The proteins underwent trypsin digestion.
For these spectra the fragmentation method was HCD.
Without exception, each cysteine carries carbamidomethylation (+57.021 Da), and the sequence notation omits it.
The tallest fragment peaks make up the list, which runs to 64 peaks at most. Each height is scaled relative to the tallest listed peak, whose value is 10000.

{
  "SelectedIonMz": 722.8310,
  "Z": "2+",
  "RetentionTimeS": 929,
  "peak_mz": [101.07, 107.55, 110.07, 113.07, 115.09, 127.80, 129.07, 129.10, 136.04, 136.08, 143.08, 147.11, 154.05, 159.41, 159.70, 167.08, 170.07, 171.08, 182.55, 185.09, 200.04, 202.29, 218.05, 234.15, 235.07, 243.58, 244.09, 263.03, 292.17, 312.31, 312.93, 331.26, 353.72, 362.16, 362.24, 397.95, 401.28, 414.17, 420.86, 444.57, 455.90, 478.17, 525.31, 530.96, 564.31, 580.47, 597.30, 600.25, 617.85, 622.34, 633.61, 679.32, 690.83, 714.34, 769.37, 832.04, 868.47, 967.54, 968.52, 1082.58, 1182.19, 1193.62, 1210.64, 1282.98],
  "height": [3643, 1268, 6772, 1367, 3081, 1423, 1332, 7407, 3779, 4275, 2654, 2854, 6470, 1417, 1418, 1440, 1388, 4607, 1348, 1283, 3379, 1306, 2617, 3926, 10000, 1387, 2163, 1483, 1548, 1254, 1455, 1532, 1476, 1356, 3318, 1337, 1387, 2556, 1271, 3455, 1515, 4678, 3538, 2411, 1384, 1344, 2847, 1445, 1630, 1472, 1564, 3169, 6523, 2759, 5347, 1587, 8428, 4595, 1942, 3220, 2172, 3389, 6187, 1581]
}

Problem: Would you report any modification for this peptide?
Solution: Yes, the peptide is modified: oxidation on M2.

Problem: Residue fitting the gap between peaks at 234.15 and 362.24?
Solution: A difference of 128.09 is observed; it matches lysine (K), residue mass 128.09.

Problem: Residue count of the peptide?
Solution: Residues: 12.

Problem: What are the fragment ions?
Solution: 147.11 [y1], 234.15 [y2], 362.24 [y3], 525.31 [y4], 769.37 [y6], 679.32 [y11^2+], 235.07 [b2], 478.17 [b4], 129.10 [y1-H2O], 171.08 [b2-CH4SO], 414.17 [b4-CH4SO], 101.07 [immonium Q], 136.08 [immonium Y]

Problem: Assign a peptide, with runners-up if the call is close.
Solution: SM[+15.9949]QDVVEDYKSK (99%)

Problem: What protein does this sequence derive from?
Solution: Keratin, type II cytoskeletal 1b (KRT77, Q7Z794), residues 242 to 253.

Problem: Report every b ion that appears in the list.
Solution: b2 and b4.

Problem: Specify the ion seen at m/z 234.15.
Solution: For m/z 234.15, the assignment is y2: the last 2 residues (SK), charge 1+.